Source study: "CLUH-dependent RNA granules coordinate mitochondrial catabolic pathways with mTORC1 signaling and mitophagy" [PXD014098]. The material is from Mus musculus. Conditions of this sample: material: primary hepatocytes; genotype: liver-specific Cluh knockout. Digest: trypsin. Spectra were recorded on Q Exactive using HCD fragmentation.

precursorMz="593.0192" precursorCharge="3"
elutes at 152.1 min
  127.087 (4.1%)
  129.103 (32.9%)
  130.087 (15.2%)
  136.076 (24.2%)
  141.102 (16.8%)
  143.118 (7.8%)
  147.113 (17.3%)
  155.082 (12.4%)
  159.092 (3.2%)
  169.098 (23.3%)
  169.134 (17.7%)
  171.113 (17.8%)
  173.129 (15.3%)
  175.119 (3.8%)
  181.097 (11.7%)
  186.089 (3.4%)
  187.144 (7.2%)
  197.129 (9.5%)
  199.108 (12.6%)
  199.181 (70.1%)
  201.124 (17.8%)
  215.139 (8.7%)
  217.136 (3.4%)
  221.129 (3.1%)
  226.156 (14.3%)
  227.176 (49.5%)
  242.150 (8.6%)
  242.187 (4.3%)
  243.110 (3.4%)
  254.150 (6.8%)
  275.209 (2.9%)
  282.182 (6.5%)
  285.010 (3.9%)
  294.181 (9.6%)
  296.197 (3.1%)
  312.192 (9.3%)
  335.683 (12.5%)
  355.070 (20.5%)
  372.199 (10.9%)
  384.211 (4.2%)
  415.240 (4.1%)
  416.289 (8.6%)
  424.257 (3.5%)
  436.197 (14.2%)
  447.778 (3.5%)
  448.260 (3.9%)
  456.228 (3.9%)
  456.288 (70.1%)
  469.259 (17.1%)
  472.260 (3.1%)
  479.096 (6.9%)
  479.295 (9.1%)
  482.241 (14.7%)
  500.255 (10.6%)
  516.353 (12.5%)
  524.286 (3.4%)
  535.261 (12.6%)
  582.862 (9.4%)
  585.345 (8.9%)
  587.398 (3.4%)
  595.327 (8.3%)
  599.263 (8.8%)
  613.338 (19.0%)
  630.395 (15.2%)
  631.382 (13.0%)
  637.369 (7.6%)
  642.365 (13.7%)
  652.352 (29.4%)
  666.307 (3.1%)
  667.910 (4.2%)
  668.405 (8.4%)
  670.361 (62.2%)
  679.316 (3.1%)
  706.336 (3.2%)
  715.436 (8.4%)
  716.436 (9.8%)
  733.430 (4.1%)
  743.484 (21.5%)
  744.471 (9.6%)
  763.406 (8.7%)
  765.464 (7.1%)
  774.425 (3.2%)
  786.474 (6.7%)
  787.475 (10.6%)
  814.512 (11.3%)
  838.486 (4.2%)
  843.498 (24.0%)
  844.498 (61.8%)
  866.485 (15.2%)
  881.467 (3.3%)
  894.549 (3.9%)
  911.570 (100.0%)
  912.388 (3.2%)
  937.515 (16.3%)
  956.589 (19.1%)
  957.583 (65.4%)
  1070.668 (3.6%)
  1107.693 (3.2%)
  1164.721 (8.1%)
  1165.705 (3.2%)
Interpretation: PTIMGIGPVPAINGALKK
Match confidence: 99%
Molecular formula: C81H141N21O21S
Calculated monoisotopic mass: 1776.0332 Da
Explained intensity: 45%
Backbone bonds with an ion: 13 of 17
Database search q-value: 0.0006
Species: Mus musculus
Residues whose order the peaks leave open: P1-T2, P8-V9, G14-L16
Peaks accounted for:
ion	m/z
y1-H2O	129.103
y1-NH3	130.087
y1	147.113
a2	171.113
b2-H2O	181.097
b2	199.108
int(GAL)	242.150
int(NGA)	243.110
int(GPV)	254.150
y2	275.209
int(PAI)	282.182
b3-H2O	294.181
b3	312.192
int(IMGI)	415.240
y9-NH3++	447.778
y9++	456.288
a5	472.260
b5-H2O	482.241
b5	500.255
y5	516.353
int(PAINGA)	524.286
y12++	582.862
a6	585.345
b6-H2O	595.327
b6	613.338
y6	630.395
a7	642.365
b7-H2O	652.352
y14++	667.910
b7	670.361
y15++	733.430
y7	743.484
y8	814.512
a9	838.486
b9	866.485
y9-NH3	894.549
y9	911.570
y11	1107.693
y12	1164.721